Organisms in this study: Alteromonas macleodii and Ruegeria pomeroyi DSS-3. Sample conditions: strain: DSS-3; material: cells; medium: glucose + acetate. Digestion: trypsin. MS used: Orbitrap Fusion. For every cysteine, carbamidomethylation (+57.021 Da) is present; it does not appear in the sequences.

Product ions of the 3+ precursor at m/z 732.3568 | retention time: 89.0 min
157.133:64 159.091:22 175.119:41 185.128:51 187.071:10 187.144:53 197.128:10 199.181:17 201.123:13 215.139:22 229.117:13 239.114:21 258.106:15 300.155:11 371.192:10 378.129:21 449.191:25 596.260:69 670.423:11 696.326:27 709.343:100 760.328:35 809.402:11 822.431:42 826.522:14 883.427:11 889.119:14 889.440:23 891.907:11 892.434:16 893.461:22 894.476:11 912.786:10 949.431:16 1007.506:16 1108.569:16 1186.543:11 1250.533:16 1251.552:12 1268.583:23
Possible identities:
1. ALIDAEGEKCTNAIIFCNR (0.99)
Modifications: only the fixed ones; Molecular formula: C92H151N27O31S2; Calculated mass: 2194.0511 Da; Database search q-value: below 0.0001; Source protein: DEAD-box ATP-dependent RNA helicase RhpA (rhlE, Q5LTH1); Protein positions: 243-261; Organism: Ruegeria pomeroyi
Peak identities:
157.133 64 a2
159.091 22 ?
175.119 41 y1
185.128 51 b2
187.071 10 int. DA
187.144 53 ?
197.128 10 ?
199.181 17 ?
201.123 13 int. ID-CO
215.139 22 ?
229.117 13 int. ID
239.114 21 ?
258.106 15 int. AEG
300.155 11 int. IDA
371.192 10 ?
378.129 21 ?
449.191 25 y3
596.260 69 y4
670.423 11 ?
696.326 27 ?
709.343 100 y5
760.328 35 ?
809.402 11 ?
822.431 42 y6
826.522 14 ?
883.427 11 ?
889.119 14 ?
889.440 23 ?
891.907 11 y15++
892.434 16 ?
893.461 22 y7
894.476 11 ?
912.786 10 ?
949.431 16 y16++
1007.506 16 y8
1108.569 16 ?
1186.543 11 ?
1250.533 16 ?
1251.552 12 y10-NH3
1268.583 23 y10